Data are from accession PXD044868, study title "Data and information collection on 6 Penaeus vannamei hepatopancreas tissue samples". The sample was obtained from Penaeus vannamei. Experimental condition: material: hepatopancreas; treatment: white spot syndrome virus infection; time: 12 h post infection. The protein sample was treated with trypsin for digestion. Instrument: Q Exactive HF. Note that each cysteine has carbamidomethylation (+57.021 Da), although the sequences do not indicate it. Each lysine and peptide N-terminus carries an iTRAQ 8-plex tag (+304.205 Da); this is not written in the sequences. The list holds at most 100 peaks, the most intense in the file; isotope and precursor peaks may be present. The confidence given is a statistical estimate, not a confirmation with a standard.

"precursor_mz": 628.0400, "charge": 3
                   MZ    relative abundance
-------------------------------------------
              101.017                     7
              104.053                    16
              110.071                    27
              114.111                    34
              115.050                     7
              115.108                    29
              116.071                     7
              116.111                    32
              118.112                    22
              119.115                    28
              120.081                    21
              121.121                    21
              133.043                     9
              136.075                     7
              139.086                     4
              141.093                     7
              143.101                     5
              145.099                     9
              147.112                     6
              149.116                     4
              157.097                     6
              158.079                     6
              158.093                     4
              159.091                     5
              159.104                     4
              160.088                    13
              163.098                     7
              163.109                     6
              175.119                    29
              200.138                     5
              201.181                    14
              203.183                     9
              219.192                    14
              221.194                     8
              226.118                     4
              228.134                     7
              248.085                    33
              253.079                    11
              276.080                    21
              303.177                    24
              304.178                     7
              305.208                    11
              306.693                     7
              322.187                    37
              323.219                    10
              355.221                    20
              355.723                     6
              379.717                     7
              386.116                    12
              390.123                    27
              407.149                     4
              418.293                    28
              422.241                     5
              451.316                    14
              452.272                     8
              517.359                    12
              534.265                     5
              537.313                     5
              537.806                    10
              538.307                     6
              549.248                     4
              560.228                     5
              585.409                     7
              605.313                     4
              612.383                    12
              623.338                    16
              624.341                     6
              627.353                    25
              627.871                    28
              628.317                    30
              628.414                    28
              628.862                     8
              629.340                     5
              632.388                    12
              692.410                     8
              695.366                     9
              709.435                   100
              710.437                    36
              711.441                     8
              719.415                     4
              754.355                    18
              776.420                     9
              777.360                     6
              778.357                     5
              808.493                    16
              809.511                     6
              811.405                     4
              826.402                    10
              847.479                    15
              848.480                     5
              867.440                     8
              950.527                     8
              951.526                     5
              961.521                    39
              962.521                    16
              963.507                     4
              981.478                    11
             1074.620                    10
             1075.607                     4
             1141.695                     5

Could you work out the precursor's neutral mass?
1881.098 Da, calculated as (m/z − 1.00728) × 3.

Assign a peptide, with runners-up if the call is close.
LVDSGANLVPPQVIR, high

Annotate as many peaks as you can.
114.111 is reporter, 115.108 is reporter, 116.111 is reporter, 118.112 is reporter, 119.115 is reporter, 121.121 is reporter, 158.093 is y1-NH3, 175.119 is y1, 306.693 is y5++, 355.221 is y6++, 355.723 is y6++ 13C, 418.293 is b1, 422.241 is internal VPPQ, 517.359 is b2, 612.383 is y5, 632.388 is b3, 692.410 is y6-NH3, 709.435 is y6, 710.437 is y6 13C, 711.441 is y6 13C2, 719.415 is b4, 808.493 is y7, 847.479 is b6, 848.480 is b6 13C, 961.521 is b7, 962.521 is b7 13C, 1074.620 is b8

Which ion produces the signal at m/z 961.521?
The identity of the m/z 961.521 peak is b7: the first 7 residues (LVDSGAN), charge 1+.

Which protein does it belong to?
Uncharacterized protein (C7M84_024403, A0A423U164), residues 204 to 218.

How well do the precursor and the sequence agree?
The theoretical m/z is 628.0403, which gives an error of -0.5 ppm.

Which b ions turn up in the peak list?
b1, b2, b3, b4, b6, b7 and b8.